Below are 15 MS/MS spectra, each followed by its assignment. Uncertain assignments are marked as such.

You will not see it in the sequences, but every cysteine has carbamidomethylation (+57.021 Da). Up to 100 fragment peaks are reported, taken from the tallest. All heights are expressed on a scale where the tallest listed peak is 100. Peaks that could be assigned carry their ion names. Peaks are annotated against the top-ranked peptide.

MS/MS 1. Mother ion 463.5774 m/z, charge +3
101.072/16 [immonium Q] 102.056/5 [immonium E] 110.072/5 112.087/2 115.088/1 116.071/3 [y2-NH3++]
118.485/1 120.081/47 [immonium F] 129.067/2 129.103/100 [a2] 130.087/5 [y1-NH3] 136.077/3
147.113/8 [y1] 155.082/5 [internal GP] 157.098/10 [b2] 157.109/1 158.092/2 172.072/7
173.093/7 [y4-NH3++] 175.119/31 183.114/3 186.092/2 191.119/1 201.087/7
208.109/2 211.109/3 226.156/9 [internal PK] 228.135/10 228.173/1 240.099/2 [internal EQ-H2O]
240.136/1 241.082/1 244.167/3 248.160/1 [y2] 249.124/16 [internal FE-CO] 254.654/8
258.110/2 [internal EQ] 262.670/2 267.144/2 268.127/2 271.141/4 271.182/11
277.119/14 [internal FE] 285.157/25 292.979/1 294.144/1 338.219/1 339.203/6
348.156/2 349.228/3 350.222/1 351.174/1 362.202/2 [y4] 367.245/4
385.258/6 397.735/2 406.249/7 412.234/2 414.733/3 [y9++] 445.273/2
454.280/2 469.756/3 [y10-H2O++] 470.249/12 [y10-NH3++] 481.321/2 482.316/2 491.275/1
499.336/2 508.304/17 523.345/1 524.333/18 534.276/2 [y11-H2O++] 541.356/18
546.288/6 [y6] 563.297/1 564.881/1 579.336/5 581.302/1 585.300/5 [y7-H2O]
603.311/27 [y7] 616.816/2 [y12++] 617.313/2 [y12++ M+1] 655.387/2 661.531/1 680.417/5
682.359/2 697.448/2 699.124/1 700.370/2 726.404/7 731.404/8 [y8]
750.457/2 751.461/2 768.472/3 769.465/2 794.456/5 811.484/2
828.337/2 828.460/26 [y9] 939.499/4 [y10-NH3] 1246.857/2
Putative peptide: GVFEQPKGPSGGTK (99%)
Measured neutral mass: 1387.710 Da

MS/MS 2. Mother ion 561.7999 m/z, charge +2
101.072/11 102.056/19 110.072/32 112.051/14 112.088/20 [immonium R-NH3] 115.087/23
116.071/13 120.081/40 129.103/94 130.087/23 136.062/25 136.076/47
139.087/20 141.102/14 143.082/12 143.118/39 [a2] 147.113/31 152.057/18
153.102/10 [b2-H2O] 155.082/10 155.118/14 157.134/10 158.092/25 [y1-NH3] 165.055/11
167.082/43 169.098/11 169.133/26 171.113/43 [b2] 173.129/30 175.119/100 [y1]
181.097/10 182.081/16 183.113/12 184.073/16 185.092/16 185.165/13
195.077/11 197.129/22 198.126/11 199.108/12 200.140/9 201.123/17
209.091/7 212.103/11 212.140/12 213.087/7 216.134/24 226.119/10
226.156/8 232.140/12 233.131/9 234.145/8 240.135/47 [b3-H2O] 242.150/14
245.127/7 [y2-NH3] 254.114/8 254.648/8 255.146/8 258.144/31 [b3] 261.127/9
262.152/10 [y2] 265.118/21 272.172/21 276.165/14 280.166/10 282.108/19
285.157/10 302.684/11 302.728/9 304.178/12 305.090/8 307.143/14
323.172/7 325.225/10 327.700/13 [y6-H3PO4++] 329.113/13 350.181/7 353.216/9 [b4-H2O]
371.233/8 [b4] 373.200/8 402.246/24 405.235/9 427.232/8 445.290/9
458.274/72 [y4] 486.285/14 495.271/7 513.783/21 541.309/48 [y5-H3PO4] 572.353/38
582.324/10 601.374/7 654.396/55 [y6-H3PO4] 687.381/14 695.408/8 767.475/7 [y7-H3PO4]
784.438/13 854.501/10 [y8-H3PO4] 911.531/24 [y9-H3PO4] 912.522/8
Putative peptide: LGSLLT(ph)PVSR (99%)
Measured neutral mass: 1121.585 Da

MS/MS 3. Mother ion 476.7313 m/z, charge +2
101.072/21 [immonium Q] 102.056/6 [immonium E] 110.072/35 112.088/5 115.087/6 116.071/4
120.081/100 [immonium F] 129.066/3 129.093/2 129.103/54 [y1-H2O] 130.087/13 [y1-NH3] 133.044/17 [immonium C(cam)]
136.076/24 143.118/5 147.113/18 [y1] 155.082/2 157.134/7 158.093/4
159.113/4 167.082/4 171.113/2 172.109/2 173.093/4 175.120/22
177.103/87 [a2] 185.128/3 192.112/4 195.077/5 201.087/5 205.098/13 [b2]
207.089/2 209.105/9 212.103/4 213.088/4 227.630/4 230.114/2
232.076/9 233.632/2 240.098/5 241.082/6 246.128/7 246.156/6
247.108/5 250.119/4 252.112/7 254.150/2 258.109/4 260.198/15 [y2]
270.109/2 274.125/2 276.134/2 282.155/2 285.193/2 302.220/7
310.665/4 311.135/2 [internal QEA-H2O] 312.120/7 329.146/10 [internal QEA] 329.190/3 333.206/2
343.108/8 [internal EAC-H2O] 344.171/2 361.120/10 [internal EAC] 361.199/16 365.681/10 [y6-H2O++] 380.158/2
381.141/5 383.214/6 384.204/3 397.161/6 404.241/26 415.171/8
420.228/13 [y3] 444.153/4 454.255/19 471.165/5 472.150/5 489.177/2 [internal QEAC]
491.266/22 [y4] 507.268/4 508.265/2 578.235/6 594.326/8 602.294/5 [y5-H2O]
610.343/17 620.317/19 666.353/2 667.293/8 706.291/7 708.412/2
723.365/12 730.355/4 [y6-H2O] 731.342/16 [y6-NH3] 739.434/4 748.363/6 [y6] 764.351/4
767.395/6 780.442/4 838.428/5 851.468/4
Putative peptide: GFQEACIK (99%)
Measured neutral mass: 951.448 Da

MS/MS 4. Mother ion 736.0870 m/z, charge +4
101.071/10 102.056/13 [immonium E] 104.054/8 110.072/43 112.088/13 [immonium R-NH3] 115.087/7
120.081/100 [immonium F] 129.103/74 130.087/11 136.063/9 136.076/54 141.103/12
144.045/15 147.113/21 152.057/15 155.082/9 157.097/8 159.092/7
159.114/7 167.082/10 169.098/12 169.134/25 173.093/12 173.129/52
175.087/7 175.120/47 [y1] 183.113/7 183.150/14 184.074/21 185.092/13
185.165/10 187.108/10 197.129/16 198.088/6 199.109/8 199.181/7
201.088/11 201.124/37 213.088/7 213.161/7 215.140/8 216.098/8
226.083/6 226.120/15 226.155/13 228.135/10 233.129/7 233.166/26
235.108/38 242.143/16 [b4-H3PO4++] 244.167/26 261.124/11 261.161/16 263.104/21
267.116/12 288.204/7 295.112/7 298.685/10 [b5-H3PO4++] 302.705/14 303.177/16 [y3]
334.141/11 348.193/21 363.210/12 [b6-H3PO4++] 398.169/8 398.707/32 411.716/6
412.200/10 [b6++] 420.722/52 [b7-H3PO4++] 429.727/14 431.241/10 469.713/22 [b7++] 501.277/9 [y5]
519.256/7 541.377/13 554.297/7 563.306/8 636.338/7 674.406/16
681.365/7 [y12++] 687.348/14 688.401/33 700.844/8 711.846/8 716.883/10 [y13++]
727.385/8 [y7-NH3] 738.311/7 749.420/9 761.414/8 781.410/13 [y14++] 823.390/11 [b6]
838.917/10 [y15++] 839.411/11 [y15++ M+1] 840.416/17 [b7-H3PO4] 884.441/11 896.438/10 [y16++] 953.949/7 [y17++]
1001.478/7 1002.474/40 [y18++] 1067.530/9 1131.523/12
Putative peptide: RRTS(ph)IEDPDDDEAEEIFVSRPTGAR (65%); or RRT(ph)SIEDPDDDEAEEIFVSRPTGAR (30%)
The site of the modification is ambiguous.
Measured neutral mass: 2940.319 Da

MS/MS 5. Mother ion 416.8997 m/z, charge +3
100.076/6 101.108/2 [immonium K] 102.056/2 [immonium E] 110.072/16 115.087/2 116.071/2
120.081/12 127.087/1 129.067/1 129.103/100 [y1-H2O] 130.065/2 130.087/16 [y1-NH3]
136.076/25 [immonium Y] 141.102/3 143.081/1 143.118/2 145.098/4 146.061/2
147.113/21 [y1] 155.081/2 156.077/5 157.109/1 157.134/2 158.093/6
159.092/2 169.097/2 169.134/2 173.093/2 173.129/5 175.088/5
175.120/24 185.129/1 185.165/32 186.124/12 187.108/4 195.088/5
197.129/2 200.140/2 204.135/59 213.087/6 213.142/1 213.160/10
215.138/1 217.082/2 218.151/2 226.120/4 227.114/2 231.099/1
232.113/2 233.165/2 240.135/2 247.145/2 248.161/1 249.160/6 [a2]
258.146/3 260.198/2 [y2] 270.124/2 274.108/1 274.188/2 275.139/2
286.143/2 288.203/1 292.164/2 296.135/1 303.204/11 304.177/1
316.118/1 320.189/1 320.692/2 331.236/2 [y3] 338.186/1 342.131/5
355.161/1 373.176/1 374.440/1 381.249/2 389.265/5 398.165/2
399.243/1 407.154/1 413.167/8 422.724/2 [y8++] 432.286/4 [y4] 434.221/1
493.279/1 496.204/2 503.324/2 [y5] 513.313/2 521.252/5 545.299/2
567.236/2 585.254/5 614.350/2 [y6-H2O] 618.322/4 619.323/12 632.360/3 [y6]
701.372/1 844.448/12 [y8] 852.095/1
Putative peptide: LYKPDEATALK (99%)
Measured neutral mass: 1247.677 Da

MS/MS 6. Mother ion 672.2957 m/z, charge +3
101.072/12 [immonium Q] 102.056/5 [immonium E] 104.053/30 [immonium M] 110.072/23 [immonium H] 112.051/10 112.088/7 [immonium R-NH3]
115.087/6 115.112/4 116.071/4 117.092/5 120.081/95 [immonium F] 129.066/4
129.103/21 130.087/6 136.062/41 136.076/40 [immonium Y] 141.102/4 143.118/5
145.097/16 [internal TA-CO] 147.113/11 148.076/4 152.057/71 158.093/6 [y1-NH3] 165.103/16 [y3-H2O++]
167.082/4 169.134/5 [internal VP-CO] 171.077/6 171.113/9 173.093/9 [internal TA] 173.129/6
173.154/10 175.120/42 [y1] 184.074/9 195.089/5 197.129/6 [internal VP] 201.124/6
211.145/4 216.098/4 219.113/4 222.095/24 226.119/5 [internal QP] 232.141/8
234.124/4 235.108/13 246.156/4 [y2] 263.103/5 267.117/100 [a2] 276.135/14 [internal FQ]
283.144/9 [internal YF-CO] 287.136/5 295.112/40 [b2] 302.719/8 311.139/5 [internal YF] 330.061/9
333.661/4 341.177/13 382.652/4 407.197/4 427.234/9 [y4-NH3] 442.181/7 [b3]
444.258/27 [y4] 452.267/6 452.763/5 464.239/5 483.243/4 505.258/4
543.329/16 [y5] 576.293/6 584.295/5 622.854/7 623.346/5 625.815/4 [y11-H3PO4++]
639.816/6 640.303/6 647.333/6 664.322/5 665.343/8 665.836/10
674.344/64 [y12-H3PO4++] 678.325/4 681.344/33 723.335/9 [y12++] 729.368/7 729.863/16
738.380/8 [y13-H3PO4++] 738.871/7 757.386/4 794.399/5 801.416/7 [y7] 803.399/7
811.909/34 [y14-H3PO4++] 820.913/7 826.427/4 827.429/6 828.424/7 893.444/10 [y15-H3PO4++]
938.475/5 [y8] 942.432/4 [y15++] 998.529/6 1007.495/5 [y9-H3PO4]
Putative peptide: MYFQPSRS(ph)HEEVPTAR (60%); or MYFQPS(ph)RSHEEVPTAR (30%)
The site of the modification is ambiguous.
Measured neutral mass: 2013.865 Da

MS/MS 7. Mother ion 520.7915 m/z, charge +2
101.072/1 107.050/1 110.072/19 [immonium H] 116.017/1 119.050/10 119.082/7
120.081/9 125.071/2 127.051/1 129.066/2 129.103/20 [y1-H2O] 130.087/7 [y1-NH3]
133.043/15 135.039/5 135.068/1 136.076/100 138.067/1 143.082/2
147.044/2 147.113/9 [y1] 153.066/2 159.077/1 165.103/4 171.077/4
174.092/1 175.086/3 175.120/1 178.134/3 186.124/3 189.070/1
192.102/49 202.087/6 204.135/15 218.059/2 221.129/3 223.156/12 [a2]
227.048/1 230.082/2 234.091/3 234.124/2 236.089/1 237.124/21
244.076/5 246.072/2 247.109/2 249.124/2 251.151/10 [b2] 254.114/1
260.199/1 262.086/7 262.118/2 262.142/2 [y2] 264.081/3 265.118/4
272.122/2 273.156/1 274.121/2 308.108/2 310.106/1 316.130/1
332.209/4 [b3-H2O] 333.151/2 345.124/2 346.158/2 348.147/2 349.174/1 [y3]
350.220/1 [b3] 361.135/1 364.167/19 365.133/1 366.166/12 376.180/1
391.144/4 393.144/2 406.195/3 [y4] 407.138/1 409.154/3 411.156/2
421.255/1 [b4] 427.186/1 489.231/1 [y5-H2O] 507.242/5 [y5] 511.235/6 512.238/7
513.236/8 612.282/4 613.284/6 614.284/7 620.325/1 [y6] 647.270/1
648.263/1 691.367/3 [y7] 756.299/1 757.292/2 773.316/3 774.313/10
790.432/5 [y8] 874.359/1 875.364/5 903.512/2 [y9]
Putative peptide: HLVAITGSDK (99%)
Measured neutral mass: 1039.568 Da

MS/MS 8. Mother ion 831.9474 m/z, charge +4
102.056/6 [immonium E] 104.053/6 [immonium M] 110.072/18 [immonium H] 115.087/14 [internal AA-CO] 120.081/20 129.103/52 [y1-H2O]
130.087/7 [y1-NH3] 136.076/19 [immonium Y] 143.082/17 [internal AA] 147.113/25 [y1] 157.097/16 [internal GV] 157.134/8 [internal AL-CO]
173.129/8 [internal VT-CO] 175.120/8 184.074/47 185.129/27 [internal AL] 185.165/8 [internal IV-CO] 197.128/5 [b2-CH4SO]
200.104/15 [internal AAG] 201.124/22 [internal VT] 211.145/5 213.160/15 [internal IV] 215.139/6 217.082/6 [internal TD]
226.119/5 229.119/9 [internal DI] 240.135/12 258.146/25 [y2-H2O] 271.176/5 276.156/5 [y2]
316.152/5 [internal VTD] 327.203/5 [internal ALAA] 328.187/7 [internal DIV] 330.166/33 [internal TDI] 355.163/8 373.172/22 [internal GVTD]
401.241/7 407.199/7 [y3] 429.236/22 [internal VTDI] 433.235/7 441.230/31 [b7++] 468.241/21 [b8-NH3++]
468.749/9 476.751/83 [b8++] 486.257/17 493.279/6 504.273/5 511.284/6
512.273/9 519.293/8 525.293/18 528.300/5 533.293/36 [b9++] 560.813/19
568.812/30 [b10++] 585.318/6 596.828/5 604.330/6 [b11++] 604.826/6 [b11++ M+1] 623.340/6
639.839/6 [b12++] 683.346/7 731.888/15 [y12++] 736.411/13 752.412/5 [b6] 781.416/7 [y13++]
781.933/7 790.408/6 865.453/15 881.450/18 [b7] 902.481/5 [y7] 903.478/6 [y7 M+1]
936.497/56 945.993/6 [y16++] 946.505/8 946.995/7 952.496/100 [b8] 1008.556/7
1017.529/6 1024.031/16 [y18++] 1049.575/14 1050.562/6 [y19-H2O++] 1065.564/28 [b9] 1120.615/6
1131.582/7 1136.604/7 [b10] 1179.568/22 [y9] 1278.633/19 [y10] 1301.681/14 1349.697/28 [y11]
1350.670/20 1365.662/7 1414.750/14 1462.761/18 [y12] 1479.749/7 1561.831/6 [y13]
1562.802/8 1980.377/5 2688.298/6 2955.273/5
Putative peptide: M(ox)ILHQIEALAAAGVTDIVLAVNYRPEIMEK (98%)
Measured neutral mass: 3323.760 Da

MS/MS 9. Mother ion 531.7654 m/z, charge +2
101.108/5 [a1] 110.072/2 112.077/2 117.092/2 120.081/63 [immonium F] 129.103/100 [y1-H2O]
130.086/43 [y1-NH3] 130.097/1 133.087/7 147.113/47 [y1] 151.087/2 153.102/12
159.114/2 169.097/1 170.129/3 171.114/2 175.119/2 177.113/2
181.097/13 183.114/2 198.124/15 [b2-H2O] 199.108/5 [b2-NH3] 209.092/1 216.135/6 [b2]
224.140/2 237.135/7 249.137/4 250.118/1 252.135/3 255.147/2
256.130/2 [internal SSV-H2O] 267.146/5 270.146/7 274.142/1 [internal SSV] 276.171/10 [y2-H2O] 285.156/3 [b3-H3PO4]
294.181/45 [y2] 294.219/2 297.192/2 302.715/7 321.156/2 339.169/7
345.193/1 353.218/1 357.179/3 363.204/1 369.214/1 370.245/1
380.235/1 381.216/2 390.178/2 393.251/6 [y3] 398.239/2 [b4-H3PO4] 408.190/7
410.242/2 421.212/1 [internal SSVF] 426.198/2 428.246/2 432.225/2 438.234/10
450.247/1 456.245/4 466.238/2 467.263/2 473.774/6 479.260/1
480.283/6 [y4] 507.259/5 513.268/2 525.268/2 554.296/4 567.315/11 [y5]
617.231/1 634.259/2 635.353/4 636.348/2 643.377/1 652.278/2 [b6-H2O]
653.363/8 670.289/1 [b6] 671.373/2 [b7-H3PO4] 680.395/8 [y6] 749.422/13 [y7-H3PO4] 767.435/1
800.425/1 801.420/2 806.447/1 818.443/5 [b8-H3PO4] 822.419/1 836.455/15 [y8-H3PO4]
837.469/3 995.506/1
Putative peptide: KSS(ph)ISSVFK (95%)
Measured neutral mass: 1061.516 Da

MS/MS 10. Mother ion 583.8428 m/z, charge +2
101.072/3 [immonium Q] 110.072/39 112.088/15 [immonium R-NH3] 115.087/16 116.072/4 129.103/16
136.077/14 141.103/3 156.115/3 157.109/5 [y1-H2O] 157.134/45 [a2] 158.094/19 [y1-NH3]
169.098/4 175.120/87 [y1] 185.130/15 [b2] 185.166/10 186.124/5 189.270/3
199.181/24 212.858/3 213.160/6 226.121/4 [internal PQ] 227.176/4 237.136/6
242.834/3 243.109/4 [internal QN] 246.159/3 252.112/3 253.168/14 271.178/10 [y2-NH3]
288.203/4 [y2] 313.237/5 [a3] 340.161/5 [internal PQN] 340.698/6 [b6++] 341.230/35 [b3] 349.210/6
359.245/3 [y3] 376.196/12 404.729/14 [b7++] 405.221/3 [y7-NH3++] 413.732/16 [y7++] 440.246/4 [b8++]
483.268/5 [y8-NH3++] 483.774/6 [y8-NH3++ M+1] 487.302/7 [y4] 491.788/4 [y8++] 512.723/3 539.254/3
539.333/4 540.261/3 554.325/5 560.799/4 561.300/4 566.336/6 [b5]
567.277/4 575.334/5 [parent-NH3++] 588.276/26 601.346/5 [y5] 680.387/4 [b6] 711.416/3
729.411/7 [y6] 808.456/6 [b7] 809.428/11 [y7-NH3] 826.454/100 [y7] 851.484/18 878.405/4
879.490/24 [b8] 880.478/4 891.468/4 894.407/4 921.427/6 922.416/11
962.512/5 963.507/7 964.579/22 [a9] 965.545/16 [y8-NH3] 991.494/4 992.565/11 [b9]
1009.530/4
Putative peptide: ALRPQNQALR (99%)
Measured neutral mass: 1165.671 Da

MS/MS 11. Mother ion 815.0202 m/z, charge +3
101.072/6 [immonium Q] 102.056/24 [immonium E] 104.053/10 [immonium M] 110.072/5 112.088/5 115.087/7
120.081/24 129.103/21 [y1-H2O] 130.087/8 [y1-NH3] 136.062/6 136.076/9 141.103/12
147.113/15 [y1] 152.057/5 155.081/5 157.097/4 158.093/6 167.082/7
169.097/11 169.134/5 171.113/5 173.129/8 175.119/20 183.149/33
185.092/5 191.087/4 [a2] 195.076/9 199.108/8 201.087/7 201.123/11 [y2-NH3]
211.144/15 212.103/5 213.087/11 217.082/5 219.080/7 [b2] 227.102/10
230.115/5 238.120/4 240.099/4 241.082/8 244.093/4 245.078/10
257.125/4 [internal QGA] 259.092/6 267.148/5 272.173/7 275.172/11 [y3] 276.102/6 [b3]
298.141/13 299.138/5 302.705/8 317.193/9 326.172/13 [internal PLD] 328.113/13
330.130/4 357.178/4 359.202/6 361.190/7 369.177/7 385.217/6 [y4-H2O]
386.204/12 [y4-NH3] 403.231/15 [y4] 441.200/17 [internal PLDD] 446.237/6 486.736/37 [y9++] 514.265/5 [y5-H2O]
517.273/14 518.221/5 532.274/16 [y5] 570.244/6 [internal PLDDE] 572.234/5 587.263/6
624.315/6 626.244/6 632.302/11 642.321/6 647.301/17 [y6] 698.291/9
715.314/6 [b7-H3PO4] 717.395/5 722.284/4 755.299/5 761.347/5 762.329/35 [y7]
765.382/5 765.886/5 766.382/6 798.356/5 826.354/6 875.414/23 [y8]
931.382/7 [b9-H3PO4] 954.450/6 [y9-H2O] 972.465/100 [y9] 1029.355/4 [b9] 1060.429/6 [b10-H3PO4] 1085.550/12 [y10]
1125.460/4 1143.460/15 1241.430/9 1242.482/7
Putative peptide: MSGLES(ph)QTDETVLPLDDEQGAK (65%); or MSGLESQT(ph)DETVLPLDDEQGAK (20%); or MSGLESQTDET(ph)VLPLDDEQGAK (5%)
The site of the modification is ambiguous.
Measured neutral mass: 2442.039 Da

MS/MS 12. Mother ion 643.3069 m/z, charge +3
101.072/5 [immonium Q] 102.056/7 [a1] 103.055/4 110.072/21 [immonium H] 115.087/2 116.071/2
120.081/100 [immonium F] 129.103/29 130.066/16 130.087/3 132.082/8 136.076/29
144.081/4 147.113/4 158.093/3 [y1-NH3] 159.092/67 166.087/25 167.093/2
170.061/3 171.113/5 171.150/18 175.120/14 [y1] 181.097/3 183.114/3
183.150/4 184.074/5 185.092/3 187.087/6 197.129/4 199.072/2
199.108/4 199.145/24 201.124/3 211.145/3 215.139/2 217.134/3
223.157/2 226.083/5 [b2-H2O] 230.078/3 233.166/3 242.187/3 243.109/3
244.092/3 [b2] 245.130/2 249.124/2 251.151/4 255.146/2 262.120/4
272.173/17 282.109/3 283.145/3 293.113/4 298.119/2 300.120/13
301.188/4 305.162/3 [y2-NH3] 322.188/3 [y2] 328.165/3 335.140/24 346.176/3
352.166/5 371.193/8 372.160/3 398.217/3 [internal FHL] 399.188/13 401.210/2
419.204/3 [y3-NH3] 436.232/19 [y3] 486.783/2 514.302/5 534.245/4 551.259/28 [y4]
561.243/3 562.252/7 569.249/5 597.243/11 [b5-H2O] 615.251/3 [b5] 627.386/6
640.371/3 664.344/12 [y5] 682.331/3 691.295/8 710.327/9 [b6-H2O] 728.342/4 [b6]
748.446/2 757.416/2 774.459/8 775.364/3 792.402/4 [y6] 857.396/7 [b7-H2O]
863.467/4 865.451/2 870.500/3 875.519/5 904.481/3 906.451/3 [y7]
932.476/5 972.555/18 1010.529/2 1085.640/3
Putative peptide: ENSFHLFFNQIDNFR (99%)
Measured neutral mass: 1926.899 Da

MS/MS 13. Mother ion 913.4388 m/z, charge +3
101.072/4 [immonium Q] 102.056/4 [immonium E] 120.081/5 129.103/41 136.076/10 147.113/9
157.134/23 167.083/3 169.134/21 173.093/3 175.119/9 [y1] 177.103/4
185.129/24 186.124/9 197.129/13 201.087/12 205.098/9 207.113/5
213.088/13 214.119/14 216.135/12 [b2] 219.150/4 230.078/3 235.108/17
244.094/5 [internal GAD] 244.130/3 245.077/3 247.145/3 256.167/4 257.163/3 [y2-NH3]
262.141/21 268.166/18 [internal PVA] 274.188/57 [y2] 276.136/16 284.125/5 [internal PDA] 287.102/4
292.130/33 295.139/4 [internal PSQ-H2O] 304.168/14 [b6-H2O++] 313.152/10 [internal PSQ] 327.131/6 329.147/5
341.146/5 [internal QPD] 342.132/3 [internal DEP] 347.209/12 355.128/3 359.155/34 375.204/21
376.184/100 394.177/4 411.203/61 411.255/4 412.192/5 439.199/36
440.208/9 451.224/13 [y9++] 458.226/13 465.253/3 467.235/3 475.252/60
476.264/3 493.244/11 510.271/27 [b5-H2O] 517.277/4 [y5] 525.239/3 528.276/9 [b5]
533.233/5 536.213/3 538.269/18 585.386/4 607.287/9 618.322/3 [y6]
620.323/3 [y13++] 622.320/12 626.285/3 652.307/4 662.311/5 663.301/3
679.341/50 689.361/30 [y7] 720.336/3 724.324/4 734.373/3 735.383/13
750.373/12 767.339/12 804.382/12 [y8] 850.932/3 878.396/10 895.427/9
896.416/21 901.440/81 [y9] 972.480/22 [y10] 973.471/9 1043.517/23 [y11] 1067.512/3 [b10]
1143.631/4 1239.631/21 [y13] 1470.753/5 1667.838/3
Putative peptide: SKPSQPDAQQSTDEPVAAPDATGADVR (99%)
Measured neutral mass: 2737.295 Da

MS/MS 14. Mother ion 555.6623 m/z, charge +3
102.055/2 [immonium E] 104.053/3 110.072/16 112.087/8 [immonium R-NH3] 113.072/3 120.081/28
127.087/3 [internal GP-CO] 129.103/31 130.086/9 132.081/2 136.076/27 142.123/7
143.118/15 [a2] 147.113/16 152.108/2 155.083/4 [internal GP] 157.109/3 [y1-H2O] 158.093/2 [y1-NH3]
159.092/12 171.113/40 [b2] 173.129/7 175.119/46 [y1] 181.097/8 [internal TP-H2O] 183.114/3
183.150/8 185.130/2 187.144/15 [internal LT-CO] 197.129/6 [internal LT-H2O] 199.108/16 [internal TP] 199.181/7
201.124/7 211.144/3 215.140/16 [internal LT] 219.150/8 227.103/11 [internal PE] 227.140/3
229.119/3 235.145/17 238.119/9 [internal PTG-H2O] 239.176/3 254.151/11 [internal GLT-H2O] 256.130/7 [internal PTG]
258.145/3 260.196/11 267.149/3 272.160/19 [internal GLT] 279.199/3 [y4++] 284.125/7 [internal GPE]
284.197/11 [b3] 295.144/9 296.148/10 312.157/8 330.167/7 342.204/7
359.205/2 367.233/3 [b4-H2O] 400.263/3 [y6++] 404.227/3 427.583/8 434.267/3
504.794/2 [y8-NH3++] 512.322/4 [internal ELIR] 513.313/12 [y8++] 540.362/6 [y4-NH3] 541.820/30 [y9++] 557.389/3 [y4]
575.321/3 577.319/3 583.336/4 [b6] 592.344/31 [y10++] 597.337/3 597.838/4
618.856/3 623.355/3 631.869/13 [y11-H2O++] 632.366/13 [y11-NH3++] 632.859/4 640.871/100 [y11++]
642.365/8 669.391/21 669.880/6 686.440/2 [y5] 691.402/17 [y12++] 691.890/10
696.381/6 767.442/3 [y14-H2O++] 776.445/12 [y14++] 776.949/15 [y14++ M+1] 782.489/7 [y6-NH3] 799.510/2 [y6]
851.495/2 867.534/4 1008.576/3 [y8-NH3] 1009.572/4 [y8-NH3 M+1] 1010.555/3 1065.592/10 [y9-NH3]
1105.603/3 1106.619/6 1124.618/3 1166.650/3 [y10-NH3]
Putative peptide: LGLTPTGPELELIRR (99%)
Measured neutral mass: 1663.965 Da

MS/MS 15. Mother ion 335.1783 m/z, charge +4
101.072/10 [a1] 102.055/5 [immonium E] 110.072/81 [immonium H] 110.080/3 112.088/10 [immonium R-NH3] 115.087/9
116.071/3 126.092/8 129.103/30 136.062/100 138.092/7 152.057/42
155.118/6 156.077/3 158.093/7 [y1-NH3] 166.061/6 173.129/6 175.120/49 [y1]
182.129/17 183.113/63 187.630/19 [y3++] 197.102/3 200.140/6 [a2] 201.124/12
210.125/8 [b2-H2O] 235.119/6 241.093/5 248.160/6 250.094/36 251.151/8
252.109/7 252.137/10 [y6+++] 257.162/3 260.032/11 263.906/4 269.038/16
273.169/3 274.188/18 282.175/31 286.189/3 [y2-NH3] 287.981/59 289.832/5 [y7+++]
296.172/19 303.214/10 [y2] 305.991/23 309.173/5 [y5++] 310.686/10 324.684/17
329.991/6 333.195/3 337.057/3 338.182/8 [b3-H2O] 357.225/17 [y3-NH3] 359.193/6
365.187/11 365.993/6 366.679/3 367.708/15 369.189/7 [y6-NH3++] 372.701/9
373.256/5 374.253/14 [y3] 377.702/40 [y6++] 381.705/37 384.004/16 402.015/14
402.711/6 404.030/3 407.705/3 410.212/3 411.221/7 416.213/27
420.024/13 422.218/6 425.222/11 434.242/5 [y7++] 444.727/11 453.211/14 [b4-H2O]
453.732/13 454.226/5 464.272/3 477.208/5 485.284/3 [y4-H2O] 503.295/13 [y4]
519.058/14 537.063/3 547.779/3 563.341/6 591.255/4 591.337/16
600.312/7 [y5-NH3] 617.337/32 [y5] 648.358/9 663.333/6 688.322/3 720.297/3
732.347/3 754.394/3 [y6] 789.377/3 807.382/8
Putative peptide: QVQDIHNEAKR (99%)
Measured neutral mass: 1336.684 Da

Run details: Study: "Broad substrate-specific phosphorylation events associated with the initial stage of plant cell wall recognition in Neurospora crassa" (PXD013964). Source species: Neurospora crassa. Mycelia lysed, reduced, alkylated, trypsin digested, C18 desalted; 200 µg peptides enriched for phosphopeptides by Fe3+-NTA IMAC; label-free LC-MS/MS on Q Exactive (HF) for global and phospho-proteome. Cleavage enzyme: trypsin.